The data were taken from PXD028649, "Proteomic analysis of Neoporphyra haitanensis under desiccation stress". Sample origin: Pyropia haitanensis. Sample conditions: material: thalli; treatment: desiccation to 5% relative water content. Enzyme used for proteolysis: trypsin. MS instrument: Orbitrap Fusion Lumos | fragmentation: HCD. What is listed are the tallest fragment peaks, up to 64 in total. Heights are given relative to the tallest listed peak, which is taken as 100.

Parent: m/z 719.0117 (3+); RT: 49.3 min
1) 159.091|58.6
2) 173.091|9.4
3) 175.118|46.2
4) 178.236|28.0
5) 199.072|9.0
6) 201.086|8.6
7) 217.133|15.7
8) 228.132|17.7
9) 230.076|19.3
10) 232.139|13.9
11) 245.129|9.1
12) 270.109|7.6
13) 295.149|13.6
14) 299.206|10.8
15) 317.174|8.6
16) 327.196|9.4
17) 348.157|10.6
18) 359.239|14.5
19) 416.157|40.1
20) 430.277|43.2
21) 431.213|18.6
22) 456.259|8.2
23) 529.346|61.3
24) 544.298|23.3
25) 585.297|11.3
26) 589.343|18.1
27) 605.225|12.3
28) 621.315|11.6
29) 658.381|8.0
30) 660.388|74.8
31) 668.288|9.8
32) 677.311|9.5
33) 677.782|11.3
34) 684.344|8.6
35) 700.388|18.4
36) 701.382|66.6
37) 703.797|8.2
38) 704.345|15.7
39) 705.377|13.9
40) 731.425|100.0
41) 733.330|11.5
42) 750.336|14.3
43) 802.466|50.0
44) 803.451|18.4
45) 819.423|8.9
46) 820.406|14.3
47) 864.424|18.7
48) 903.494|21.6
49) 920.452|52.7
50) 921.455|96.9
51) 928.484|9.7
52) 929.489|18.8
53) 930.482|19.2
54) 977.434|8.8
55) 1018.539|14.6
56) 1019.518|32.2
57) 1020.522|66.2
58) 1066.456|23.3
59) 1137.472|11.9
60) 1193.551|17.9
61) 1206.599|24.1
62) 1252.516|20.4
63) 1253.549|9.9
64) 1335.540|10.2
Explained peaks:
175.118,y1
228.132,b3
299.206,a4
327.196,b4
359.239,y3
430.277,y4
456.259,b5-H2O
529.346,y5
621.315,b6
660.388,y6
731.425,y7
750.336,b7
802.466,y8
903.494,y9
1018.539,y10
1066.456,b11
1137.472,b12
1252.516,b13
1335.540,b14-H2O
Shortlist:
1) AVGVFM(ox)EGGSDADTAAMVALAR | 0.99
PTMs: oxidation on M6; Elemental formula: C90H147N25O32S2; Bonds covered: 14 of 21; Protein: Uncharacterized protein (I4F81_001982, A0ACC3BPG3); Location: 436-457